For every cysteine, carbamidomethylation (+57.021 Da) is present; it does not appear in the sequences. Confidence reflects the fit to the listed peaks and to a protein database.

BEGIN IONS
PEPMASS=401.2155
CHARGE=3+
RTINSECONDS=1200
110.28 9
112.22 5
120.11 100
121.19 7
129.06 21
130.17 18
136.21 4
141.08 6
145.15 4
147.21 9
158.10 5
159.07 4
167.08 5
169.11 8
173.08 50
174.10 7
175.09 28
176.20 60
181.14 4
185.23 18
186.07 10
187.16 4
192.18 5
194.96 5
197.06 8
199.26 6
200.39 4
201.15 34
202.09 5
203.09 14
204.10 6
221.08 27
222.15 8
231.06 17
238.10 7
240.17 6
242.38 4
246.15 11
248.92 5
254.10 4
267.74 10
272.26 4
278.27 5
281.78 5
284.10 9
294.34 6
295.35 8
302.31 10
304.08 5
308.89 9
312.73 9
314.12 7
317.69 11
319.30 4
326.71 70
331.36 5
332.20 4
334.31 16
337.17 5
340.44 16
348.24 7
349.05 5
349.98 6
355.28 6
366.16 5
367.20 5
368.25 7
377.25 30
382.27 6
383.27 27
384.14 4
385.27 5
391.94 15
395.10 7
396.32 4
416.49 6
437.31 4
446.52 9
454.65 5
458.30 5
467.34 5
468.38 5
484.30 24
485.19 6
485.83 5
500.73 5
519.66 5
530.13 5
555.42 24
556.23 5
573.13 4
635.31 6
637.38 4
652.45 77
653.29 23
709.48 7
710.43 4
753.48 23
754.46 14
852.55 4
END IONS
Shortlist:
1. FTTVTPATHAR (99%)
Chemical formula: C53H84N16O16; Theoretical neutral mass: 1200.6251 Da; Precursor mass error: -0.4 ppm; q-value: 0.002; Observed mass: 1200.625 Da; Order taken from the database: F1-T3
Fragment annotation:
175.09 y_1
246.15 y_2
383.27 y_3
484.30 y_4
555.42 y_5
652.45 y_6
326.71 y_6^2+
753.48 y_7
377.25 y_7^2+
852.55 y_8
317.69 y_6-H2O^2+
221.08 a_2
120.11 imm. F
384.14 y_3 13C
485.19 y_4 13C
556.23 y_5 13C
653.29 y_6 13C
754.46 y_7 13C

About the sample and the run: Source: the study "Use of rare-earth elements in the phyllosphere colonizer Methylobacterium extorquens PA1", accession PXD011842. Sample origin: Methylorubrum extorquens PA1. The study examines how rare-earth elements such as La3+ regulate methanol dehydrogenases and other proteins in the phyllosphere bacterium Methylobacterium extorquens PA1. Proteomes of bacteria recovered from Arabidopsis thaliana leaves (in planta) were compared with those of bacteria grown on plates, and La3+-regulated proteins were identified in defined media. Sample details: strain: PA1; material: bacterial cells; setting: in planta (Arabidopsis thaliana phyllosphere). The proteins had been digested by trypsin. Mass spectrometer: Orbitrap Fusion. Fragmentation method: HCD. Low-resolution MS/MS; allow 0.5 m/z on fragment masses.